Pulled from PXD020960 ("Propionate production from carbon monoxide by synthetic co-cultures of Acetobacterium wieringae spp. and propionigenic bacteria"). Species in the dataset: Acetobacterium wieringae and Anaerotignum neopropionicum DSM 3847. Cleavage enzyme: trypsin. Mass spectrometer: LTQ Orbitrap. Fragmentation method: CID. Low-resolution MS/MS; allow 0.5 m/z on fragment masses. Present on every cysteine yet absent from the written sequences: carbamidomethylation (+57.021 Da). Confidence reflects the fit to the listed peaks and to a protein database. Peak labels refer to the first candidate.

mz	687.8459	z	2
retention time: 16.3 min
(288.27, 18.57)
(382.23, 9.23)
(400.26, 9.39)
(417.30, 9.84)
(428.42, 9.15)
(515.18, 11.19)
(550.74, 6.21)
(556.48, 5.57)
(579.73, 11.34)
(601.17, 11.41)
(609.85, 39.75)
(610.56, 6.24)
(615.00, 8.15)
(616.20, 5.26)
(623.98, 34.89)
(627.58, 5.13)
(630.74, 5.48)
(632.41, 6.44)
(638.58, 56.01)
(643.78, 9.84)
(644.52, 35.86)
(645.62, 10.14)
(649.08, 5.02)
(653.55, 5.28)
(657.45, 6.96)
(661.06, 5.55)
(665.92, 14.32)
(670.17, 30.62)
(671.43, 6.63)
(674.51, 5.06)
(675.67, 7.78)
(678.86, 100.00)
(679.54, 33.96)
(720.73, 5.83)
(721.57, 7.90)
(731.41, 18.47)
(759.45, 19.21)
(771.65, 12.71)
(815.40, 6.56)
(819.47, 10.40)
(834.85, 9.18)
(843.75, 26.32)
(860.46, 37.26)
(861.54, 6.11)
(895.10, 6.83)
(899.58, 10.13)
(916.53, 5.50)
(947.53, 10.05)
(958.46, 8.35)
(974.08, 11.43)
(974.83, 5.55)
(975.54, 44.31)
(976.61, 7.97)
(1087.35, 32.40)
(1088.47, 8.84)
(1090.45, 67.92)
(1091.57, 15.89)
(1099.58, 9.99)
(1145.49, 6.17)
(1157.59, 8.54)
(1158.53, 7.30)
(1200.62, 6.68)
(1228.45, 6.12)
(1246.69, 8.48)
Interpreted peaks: 288.27 = y2 | 417.30 = y3 | 644.52 = y5 | 759.45 = y6 | 860.46 = y7 | 975.54 = y8 | 1090.45 = y9 | 609.85 = y10^2 | 638.58 = y11^2 | 400.26 = b4 | 515.18 = b5 | 731.41 = b7 | 958.46 = b9 | 382.23 = b4-H2O | 678.86 = precursor-H2O^2 | 645.62 = y5 M+1 | 861.54 = y7 M+1 | 976.61 = y8 M+1 | 1091.57 = y9 M+1
Candidate: VGKDDTDNLEIR
Probability correct: 99%
Close rivals: none
Modified residues: none
Calculated monoisotopic mass: 1373.6787 Da
Precursor mass error: -1.0 ppm
Matched intensity: 53%
Cleavages seen: 9 of 11
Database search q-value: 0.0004
From protein: Serine--tRNA ligase (serS, A0A1F2PEJ6)
Measured neutral mass: 1373.677 Da